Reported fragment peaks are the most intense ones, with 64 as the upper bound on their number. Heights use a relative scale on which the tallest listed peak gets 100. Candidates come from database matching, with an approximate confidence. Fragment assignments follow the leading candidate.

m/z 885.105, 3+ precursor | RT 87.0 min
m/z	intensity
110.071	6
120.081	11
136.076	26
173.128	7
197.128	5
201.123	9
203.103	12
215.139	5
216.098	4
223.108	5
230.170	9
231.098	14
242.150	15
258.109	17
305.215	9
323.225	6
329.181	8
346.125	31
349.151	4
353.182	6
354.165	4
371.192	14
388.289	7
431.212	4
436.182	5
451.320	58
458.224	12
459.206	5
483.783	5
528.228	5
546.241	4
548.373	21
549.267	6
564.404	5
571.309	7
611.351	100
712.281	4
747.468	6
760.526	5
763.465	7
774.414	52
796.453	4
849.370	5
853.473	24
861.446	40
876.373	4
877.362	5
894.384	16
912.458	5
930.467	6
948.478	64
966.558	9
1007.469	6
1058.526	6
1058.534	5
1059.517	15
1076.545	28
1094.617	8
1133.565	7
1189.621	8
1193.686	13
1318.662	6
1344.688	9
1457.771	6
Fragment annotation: 451.320 is y1 +K[TMTpro]; 611.351 is y2 +C[Carbamidomethyl]; 774.414 is y3 +Y; 861.446 is y4 +S; 948.478 is y5 +S; 1076.545 is y6 +Q; 1189.621 is y7 +I; 1318.662 is y8 +E; 231.098 is b2 +TE; 346.125 is b3 +D; 459.206 is b4 +L; 546.241 is b5 +S; 894.384 is b8 +SNF; 1007.469 is b9 +L; 930.467 is y5-H2O; 1058.526 is y6-H2O; 1059.517 is y6-NH3; 528.228 is b5-H2O; 876.373 is b8-H2O; 877.362 is b8-NH3; 203.103 is a2; 431.212 is a4; 173.128 is int LS-CO; 201.123 is int LS; 216.098 is int QS; 242.150 is int LQ; 258.109 is int QE; 329.181 is int SLQ; 349.151 is int SNF; 353.182 is int LQE-H2O; 371.192 is int LQE; 436.182 is int SSNF; 458.224 is int SLQE; 120.081 is imm. F; 136.076 is imm. Y; 305.215 is whole tag
Putative peptide: TEDLSSNFLSLQEIQSSYC[Carbamidomethyl]K[TMTpro]
How sure: very high
Runners-up: nothing close
Calculated mass: 2652.2914 Da
Intensity explained: 75%
Species: Rattus norvegicus
Order not fixed by the main ion series: T1-E2, S6-F8, S10-Q12

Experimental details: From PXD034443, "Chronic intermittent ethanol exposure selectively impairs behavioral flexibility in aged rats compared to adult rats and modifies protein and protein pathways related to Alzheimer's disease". The sample is from Rattus norvegicus. Conditions of this sample: material: hippocampus; time: young adult (8 weeks old at start); tmt mix: ethanol gavage and water gavage rats; fraction: 20. Protease used: trypsin. Tandem mass spectra were obtained on Q Exactive HF.